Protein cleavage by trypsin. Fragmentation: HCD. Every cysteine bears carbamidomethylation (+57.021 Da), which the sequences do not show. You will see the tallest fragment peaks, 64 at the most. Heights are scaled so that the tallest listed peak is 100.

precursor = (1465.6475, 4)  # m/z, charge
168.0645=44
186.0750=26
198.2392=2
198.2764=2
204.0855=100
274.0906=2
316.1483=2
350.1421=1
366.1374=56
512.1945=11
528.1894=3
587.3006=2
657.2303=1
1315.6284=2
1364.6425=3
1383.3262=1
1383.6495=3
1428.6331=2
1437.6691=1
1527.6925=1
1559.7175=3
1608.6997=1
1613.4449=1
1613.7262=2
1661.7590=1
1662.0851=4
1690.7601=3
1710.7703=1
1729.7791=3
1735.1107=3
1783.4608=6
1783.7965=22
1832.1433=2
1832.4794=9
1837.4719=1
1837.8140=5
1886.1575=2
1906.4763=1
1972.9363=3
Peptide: not identified
Measured neutral mass: 5858.561 Da